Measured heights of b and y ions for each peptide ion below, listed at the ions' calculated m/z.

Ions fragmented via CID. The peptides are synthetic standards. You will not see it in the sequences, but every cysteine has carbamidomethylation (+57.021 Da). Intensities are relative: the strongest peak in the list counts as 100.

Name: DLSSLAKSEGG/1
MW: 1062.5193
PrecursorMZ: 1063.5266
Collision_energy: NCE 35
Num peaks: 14
349.135 1 y4
403.182 3 b4
477.230 25 y5
516.266 9 b5
548.267 27 y6
587.304 30 b6
661.352 7 y7
715.398 12 b7
748.384 8 y8
802.430 63 b8
835.416 16 y9
931.473 100 b9
948.500 42 y10
988.495 51 b10

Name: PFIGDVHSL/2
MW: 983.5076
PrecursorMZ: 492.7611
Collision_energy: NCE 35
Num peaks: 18
219.134 10 y2
245.128 71 b2
356.193 12 y3
358.213 20 b3
370.701 6 y7²⁺
383.698 22 b7²⁺
415.234 4 b4
427.214 80 b8²⁺
444.235 2 y8²⁺
455.261 39 y4
530.261 41 b5
570.288 4 y5
627.310 53 y6
629.329 6 b6
740.394 100 y7
766.388 18 b7
853.420 20 b8
887.462 12 y8

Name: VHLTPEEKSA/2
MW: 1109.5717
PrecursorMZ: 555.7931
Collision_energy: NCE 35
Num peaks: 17
177.087 3 y2
237.135 63 b2
305.182 5 y3
350.219 53 b3
381.187 2 y7²⁺
434.225 15 y4
451.266 32 b4
467.753 11 b8²⁺
506.259 48 y9²⁺
511.269 27 b9²⁺
563.267 1 y5
660.320 56 y6
677.362 20 b6
761.368 69 y7
806.404 30 b7
874.452 100 y8
934.499 22 b8

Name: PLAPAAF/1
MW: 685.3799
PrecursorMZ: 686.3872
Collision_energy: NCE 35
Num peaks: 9
211.144 1 b2
237.123 4 y2
282.181 6 b3
308.160 2 y3
379.234 4 b4
405.213 100 y4
450.271 12 b5
476.250 25 y5
521.308 78 b6